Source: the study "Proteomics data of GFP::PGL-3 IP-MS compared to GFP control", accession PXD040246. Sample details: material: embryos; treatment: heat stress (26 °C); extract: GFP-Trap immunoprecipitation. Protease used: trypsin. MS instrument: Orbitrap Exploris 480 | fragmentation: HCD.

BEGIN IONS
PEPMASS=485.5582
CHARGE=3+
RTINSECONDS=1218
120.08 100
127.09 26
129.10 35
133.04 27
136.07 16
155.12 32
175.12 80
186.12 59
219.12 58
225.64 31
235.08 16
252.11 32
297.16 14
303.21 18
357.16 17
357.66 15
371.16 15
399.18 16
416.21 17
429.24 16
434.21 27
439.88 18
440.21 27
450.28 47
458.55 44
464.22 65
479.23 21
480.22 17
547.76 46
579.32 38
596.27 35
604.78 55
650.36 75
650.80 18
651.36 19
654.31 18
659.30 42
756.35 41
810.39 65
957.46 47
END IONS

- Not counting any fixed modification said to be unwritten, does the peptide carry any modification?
  Yes, the peptide carries oxidation on M1 and carbamidomethylation on C6.

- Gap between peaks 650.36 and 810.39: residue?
  Gap of 160.03 observed, consistent with residue mass 160.03 for cysteine (C) with carbamidomethylation.

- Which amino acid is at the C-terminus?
  R (arginine).

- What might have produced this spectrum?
  M[Oxidation]VNHFC[Carbamidomethyl]AEFKR
Chance of being right: 99%

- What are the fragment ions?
  120.08  imm. F
175.12  y1
650.36  y5
810.39  y6
464.22  precursor-CH4SO+++
219.12  a2
604.78  y9++
450.28  y3
957.46  y7
547.76  y8++
579.32  y4
596.27  y9-NH3++
252.11  NH internal
225.64  y3++
434.21  b4-CH4SO
133.04  imm. C(cam)
479.23  y7++
654.31  y10++
303.21  y2
399.18  NHF internal
297.16  b3-CH4SO

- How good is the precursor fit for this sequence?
  The calculated m/z equals 485.5604; accordingly, the error equals -4.6 ppm.

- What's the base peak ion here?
  The signal at m/z 120.08 is annotated imm. F: the immonium ion of phenylalanine.